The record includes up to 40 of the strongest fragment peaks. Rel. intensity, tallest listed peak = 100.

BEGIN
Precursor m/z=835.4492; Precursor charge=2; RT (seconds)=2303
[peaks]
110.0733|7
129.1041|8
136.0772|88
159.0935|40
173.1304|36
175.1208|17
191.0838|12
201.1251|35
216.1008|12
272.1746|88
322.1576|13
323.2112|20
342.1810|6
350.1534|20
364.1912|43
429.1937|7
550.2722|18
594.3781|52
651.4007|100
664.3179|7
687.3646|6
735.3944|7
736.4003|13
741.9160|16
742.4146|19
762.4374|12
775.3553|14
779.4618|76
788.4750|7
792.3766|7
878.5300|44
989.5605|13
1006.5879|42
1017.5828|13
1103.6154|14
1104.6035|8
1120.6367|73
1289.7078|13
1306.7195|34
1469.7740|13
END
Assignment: SLYWNQVQGPPKPR (secure)
Molecular formula: C77H116N22O20
Monoisotopic mass: 1668.8736 Da
Matched intensity: 88%
Cleavages seen: 10 of 13
Protein match: Interleukin-17 receptor C (IL17RC, Q8NAC3)
Location: 307-320
Measured neutral mass: 1668.884 Da
Residues the ladder does not order: S1-L2, P10-K12
What each peak is: 175.1208: y1; 272.1746: y2; 594.3781: y5; 651.4007: y6; 779.4618: y7; 878.5300: y8; 1006.5879: y9; 1120.6367: y10; 1306.7195: y11; 1469.7740: y12; 735.3944: y12^2; 201.1251: b2; 364.1912: b3; 550.2722: b4; 664.3179: b5; 792.3766: b6; 762.4374: y7-17; 989.5605: y9-17; 1103.6154: y10-17; 775.3553: b6-17; 173.1304: a2; 322.1576: int(YW-28); 323.2112: int(PPK); 342.1810: int(NQV); 350.1534: int(YW); 429.1937: int(WNQ); 136.0772: imm. Y; 159.0935: imm. W

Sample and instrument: Sample source (organism): Homo sapiens. Fragment ions were generated by HCD.